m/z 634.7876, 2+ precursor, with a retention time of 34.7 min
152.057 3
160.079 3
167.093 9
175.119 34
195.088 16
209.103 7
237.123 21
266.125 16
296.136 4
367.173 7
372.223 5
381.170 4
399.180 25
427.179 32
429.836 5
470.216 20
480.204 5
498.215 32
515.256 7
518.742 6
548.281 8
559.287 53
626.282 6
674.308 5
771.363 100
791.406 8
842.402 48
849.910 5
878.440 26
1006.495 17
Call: MTGHAPDTPADR [firm]
Theoretical neutral mass: 1267.5615 Da | Mass error: -0.7 ppm | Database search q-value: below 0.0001 | Organism: Ruegeria pomeroyi | Neutral mass: 1267.561 Da | Order not shown by the fragments: M1-T2, G3-H4, T8-D11
Explained peaks:
167.093 int(GH-CO)
175.119 y1
195.088 int(GH)
209.103 int(HA)
266.125 int(GHA)
296.136 int(TGH)
367.173 int(TGHA)
399.180 a4
427.179 b4
470.216 a5
480.204 b5-H2O
498.215 b5
518.742 y10++
559.287 y5
626.282 prec-NH3++
674.308 y6
771.363 y7
842.402 y8

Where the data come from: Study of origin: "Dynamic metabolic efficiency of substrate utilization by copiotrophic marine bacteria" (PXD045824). Species listed for the study: Alteromonas macleodii and Ruegeria pomeroyi DSS-3. The proteins underwent trypsin digestion. Data were collected on Orbitrap Fusion.